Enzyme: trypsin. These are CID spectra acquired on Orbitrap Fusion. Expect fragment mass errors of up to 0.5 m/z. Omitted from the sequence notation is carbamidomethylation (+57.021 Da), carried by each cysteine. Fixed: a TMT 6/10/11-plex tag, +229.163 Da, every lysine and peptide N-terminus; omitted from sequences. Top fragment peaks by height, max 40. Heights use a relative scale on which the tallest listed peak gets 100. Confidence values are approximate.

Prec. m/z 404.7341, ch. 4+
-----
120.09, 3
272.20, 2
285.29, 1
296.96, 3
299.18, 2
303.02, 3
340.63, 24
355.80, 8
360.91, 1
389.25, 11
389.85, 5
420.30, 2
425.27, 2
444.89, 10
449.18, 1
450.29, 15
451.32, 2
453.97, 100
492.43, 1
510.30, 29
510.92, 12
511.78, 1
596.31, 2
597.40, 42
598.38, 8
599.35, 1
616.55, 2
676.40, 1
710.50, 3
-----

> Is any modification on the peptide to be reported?
No, none.

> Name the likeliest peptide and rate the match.
YGFIEGHVVIPR
Match confidence: confident, 99%

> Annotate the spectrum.
272.20 y2, 389.25 y7++, 453.97 y8++, 303.02 y8+++, 510.30 y9++, 340.63 y9+++, 450.29 b2, 597.40 b3, 710.50 b4, 444.89 y8-H2O++, 120.09 imm. F, 451.32 b2 13C, 598.38 b3 13C

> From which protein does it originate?
CD44 antigen (CD44, P16070), residues 79 to 90.